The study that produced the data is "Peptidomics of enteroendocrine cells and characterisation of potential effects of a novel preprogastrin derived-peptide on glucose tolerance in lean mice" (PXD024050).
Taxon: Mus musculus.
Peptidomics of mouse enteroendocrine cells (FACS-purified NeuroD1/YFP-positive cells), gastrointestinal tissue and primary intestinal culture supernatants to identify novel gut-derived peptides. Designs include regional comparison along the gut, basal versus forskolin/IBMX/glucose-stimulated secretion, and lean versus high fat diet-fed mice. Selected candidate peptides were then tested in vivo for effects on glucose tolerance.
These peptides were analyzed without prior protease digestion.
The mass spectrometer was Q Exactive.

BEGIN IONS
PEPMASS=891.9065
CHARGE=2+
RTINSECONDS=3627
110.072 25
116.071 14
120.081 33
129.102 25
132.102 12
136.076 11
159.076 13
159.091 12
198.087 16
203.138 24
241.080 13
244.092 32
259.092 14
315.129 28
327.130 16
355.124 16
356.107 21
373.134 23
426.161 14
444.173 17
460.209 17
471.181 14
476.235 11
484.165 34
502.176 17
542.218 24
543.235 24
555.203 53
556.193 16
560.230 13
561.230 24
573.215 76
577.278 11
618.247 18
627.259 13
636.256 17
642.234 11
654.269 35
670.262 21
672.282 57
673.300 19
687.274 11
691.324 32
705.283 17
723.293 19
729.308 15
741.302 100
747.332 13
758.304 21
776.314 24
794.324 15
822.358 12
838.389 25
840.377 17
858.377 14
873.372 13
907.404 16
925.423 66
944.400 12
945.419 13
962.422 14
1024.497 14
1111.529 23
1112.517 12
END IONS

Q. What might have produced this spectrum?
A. {"EEDQAVSVSFGGTEGSAL": "99%"}

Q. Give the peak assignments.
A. 132.102 [y1], 203.138 [y2], 476.235 [y5], 577.278 [y6], 691.324 [y8], 838.389 [y9], 925.423 [y10], 1024.497 [y11], 1111.529 [y12], 259.092 [b2], 502.176 [b4], 573.215 [b5], 672.282 [b6], 858.377 [b8], 945.419 [b9], 907.404 [y10-H2O], 241.080 [b2-H2O], 356.107 [b3-H2O], 484.165 [b4-H2O], 555.203 [b5-H2O], 556.193 [b5-NH3], 654.269 [b6-H2O], 741.302 [b7-H2O], 840.377 [b8-H2O], 159.076 [GT internal], 244.092 [DQ internal], 315.129 [DQA internal], 355.124 [EDQ-H2O internal], 373.134 [EDQ internal], 444.173 [EDQA internal], 120.081 [imm(F)]

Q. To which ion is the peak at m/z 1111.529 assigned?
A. Ion y12 is the peak at m/z 1111.529: the last 12 residues (SVSFGGTEGSAL), charge 1+.

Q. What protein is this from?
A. Alpha-defensin 29 (Defa29, P17533), residues 37 to 54 (not unique: other genes encoding it, 3).